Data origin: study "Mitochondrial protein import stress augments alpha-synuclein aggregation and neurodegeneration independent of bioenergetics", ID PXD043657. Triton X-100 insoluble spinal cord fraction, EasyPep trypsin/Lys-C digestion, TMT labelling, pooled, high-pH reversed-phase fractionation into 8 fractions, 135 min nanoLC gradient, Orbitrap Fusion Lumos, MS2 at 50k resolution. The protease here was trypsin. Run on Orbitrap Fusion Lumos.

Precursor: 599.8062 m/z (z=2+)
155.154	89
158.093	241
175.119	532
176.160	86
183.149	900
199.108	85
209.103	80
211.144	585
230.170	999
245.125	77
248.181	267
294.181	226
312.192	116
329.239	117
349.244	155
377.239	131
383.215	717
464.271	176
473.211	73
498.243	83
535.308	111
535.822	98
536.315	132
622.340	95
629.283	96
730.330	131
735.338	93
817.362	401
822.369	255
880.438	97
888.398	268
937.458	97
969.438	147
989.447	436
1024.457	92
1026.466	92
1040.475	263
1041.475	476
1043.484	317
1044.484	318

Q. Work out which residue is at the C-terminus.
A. That is arginine (R).

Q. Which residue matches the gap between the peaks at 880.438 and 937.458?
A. Delta = 57.020; match: glycine (G) (residue mass 57.021).

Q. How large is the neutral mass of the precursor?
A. It is 1197.598 Da, since (m/z − 1.00728) × 2 gives that value.

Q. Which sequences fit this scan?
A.
1. [TMT6plex]-FSASSGGGGSR, probability 99%

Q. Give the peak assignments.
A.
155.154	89 unassigned
158.093	241 y1-17
175.119	532 y1
176.160	86 unassigned
183.149	900 unassigned
199.108	85 unassigned
209.103	80 unassigned
211.144	585 unassigned
230.170	999 whole tag
245.125	77 y2-17
248.181	267 unassigned
294.181	226 unassigned
312.192	116 unassigned
329.239	117 unassigned
349.244	155 a1
377.239	131 b1
383.215	717 unassigned
464.271	176 b2
473.211	73 y6-17
498.243	83 unassigned
535.308	111 b3
535.822	98 unassigned
536.315	132 unassigned
622.340	95 b4
629.283	96 unassigned
730.330	131 unassigned
735.338	93 y9
817.362	401 unassigned
822.369	255 y10
880.438	97 b8
888.398	268 unassigned
937.458	97 b9
969.438	147 unassigned
989.447	436 unassigned
1024.457	92 unassigned
1026.466	92 unassigned
1040.475	263 unassigned
1041.475	476 unassigned
1043.484	317 unassigned
1044.484	318 unassigned

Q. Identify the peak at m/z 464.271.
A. That peak, m/z 464.271, is b2: the first 2 residues (FS), charge 1+.